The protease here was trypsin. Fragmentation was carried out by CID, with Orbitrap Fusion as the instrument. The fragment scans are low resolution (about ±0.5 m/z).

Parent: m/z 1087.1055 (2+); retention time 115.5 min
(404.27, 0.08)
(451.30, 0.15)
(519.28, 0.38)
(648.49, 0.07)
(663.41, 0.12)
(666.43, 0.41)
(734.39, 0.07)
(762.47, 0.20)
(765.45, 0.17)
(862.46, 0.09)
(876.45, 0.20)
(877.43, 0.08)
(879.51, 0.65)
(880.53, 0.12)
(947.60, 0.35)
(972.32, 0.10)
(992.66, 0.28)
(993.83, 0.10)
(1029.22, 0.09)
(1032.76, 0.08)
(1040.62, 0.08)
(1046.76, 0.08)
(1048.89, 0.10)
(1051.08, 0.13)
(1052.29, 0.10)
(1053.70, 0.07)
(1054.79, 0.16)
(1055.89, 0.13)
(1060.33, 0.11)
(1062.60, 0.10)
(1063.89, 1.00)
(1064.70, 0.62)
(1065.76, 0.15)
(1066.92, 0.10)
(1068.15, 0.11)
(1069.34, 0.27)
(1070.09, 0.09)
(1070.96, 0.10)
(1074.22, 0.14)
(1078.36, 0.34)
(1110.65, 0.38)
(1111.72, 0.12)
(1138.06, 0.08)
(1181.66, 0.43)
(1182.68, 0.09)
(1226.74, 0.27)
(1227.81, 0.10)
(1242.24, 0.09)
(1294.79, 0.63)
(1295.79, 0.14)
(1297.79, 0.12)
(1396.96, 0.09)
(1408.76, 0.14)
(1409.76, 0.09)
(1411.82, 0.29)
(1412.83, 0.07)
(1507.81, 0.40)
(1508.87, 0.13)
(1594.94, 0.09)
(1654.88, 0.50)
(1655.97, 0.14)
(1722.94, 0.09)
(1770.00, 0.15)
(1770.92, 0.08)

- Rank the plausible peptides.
  (tmtpro)-VDGSVNAYAINVSQK(tmtpro) (prob. 99%)

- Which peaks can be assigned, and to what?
  1063.89 [y7]; 879.51 [y5]; 1294.79 [b10]; 1064.70 [y7 M+1]; 1654.88 [y13]; 1181.66 [b9]; 666.43 [y3]; 1507.81 [b12]; 519.28 [b2]; 1110.65 [b8]; 947.60 [b7]; 1078.36 [p-H2O^2+]; 1411.82 [y10]; 992.66 [y6]; 1226.74 [y8]; 876.45 [b6]; 762.47 [b5]; 765.45 [y4]; 1770.00 [y14]; 451.30 [y1]; 1408.76 [b11]; 1295.79 [b10 M+1]; 1655.97 [y13 M+1]; 1508.87 [b12 M+1]; 663.41 [b4]; 1111.72 [b8 M+1]; 1297.79 [y9]; 880.53 [y5 M+1]; 993.83 [y6 M+1]; 1227.81 [y8 M+1]; 862.46 [y5-NH3]; 1409.76 [b11 M+1]; 1182.68 [b9 M+1]; 1594.94 [b13]; 1722.94 [b14]; 877.43 [b6 M+1]; 404.27 [b1]; 1770.92 [y14 M+1]; 1046.76 [y7-NH3]; 648.49 [y3-H2O]; 1412.83 [y10 M+1]; 734.39 [a5]

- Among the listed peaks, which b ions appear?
  b1, b2, b4, b5, b6, b7, b8, b9, b10, b11, b12, b13 and b14.

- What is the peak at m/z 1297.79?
  mz=1297.79; ion=y9; description=the last 9 residues (AYAINVSQK), charge 1+

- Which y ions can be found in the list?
  y1, y3, y4, y5, y6, y7, y8, y9, y10, y13 and y14.

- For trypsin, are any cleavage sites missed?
  No site was missed.